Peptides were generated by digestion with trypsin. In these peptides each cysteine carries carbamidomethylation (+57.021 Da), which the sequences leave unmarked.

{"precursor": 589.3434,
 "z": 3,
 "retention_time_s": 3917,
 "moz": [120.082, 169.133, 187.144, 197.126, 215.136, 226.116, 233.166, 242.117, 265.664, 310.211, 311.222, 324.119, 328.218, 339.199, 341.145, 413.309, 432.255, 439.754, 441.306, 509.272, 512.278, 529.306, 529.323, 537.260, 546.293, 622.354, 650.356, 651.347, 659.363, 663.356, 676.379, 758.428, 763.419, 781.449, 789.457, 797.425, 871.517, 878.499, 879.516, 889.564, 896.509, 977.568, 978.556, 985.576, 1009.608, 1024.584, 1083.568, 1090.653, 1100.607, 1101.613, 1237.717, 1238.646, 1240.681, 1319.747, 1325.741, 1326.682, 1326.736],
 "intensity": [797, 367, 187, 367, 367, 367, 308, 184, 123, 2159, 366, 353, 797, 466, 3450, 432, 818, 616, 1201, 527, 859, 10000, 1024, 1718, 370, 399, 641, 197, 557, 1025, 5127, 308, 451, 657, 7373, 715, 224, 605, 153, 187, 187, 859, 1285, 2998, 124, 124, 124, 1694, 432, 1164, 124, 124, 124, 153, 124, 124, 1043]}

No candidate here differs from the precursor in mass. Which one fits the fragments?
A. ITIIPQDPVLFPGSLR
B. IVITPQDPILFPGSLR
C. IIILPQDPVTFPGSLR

Answer: A
Matches among the b and y ions: 16 for A, 7 for B and 5 for C.

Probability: 0.99
Peak labels: 120.082 immonium F | 187.144 a2 | 197.126 b2-H2O | 215.136 b2 | 226.116 int PQ | 310.211 b3-H2O | 328.218 b3 | 339.199 int IPQ | 341.145 int PQD | 413.309 a4 | 432.255 y4 | 441.306 b4 | 512.278 y5-NH3 | 529.306 y5 | 659.363 y6-NH3 | 663.356 y12(2+) | 676.379 y6 | 781.449 b7 | 789.457 y7 | 871.517 y8-NH3 | 878.499 b8 | 977.568 b9 | 985.576 y9 | 1083.568 y10-NH3 | 1090.653 b10 | 1100.607 y10 | 1237.717 b11 | 1325.741 y12